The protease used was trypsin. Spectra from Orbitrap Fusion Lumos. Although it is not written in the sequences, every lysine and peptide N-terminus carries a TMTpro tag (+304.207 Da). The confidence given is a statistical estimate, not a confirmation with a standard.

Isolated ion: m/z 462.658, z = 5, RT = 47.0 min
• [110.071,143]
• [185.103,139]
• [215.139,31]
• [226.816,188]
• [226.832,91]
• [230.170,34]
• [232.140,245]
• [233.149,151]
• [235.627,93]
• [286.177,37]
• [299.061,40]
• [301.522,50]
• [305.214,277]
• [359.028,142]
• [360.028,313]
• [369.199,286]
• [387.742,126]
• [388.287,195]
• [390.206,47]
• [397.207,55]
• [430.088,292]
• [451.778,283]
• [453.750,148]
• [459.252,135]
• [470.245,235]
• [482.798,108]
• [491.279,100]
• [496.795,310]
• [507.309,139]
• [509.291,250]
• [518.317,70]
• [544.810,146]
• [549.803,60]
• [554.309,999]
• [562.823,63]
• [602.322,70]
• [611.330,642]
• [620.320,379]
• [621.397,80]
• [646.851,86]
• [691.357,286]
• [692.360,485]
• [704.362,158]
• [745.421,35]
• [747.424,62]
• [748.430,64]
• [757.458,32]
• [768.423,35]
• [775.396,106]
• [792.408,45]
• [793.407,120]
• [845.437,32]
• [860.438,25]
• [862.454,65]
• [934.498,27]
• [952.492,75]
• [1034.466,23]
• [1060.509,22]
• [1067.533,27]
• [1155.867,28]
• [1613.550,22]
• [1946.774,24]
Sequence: IAREFADNADKTHGR (high)
Monoisotopic mass: 2308.2533 Da; Share of listed intensity explained: 52%; Cleavages seen: 9 of 14; Measured neutral mass: 2308.254 Da; Residues whose order the peaks leave open: I1-E4, F5-A6, G14-R15
Fragment ions: y2 +GR 232.140, y3 +H 369.199, y3²⁺ 185.103, y4 +T 470.245, y4²⁺ 235.627, y5²⁺ +K 451.778, y5³⁺ 301.522, y6²⁺ +D 509.291, y7²⁺ +A 544.810, b4²⁺ 387.742, b6²⁺ +FA 496.795, b7²⁺ +D 554.309, b8²⁺ +N 611.330, b9²⁺ +A 646.851, b10²⁺ +D 704.362, b4-NH3 757.458, b8-H2O²⁺ 602.322, prec-NH3⁵⁺ 459.252, immonium H 110.071, cleaved tag 305.214